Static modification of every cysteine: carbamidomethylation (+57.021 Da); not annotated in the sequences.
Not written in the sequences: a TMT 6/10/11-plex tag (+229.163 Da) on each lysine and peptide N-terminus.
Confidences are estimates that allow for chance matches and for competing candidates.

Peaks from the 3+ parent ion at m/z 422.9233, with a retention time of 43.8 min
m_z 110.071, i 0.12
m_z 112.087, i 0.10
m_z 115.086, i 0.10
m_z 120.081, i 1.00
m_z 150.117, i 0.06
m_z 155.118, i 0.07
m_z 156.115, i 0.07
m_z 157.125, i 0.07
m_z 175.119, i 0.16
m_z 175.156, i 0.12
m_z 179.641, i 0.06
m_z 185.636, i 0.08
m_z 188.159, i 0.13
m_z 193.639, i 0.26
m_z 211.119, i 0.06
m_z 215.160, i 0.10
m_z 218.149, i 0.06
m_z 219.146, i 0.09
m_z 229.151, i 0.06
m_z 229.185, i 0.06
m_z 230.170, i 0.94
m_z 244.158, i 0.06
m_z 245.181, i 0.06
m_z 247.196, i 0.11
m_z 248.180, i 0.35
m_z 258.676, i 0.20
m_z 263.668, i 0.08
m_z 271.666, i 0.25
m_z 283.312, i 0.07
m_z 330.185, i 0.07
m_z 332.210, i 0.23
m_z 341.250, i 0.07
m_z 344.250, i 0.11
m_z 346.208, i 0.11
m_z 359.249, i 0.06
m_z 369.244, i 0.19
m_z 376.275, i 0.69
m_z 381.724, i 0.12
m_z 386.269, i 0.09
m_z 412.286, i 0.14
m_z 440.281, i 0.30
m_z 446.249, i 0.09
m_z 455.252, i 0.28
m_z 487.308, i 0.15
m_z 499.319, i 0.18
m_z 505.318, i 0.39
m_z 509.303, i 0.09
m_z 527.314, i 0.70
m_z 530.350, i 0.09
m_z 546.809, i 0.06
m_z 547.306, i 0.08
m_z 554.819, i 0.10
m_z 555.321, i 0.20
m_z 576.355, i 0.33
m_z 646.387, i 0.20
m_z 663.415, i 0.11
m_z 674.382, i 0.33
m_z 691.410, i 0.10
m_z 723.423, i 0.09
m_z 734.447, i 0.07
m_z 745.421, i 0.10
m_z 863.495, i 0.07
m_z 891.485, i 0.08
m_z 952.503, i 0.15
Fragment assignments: y1 +K = 376.28, y2 +E = 505.32, y3 +A = 576.36, y4 +F = 723.42, b1 +R = 386.27, b1^2+ = 193.64, b4 +ASF = 691.41, b4^2+ = 346.21, b5^2+ +A = 381.72, b6 +E = 891.49, b6^2+ = 446.25, y1-17 = 359.25, y2-18 = 487.31, y2-18^2+ = 244.16, b2-17 = 440.28, b3-17 = 527.31, b3-18^2+ = 263.67, b4-17 = 674.38, b5-17 = 745.42, a4 = 663.42, a6 = 863.50, Imm-R-17 = 112.09, Imm-F = 120.08, whole tag = 230.17
ID: RASFAEK - almost certain
Chemical formula: C51[13C]8H97N13[15N]2O15
Theoretical neutral mass: 1265.7498 Da
Precursor mass error: -1.3 ppm
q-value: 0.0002
Species: Homo sapiens

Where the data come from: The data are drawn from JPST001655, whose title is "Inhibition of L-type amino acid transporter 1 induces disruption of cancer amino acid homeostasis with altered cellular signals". Organism of origin: Homo sapiens. Sample details: material: biliary tract cancer cells; strain: KKU-213; time: 30 min; extract: Fe(III)-IMAC phosphopeptide enrichment. Digestion was done with trypsin. Mass spectrometer used: Q Exactive.